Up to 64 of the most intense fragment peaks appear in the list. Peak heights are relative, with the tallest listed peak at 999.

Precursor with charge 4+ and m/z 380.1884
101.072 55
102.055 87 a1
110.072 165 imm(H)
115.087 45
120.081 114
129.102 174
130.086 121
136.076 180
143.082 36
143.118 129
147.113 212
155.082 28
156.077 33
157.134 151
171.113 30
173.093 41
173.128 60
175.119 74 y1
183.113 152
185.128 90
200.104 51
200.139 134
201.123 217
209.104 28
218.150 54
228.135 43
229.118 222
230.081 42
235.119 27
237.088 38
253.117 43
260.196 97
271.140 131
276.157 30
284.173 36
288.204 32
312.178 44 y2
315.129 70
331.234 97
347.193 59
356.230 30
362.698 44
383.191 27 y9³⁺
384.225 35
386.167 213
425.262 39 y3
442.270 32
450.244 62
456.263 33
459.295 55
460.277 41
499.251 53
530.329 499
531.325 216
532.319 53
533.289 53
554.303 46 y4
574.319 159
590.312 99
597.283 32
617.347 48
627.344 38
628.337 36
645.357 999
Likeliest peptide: EGIAHETPEEIHR, 50%; alternatively NDVNANDISDIAGAK with an M+1 precursor, 25%
Measured neutral mass: 1516.724 Da

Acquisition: The proteins underwent trypsin digestion. These are HCD spectra.